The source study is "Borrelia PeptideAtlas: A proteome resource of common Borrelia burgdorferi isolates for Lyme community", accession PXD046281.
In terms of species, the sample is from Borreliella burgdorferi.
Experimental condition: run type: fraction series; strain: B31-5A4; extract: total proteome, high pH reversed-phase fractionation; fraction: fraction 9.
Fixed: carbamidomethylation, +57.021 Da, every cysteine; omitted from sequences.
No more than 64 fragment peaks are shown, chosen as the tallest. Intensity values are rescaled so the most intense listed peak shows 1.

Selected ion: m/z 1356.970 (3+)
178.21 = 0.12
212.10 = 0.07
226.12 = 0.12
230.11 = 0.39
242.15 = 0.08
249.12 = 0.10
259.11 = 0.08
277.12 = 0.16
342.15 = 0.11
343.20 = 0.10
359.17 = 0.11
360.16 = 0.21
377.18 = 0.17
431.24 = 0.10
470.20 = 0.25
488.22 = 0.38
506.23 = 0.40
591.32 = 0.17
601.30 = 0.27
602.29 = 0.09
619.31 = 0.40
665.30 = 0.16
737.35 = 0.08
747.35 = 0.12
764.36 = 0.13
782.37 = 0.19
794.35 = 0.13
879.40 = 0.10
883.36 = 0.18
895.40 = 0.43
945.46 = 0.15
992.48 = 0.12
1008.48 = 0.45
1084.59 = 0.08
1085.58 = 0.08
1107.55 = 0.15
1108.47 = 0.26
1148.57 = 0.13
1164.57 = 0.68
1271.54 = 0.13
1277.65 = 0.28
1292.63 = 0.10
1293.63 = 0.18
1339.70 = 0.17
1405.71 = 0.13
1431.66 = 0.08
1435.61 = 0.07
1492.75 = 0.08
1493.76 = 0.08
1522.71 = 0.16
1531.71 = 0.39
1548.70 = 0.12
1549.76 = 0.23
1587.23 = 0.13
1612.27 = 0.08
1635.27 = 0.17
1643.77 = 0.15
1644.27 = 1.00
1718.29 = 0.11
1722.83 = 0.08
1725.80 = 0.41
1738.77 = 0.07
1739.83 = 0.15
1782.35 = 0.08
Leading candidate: no peptide assigned
Observed mass: 4067.888 Da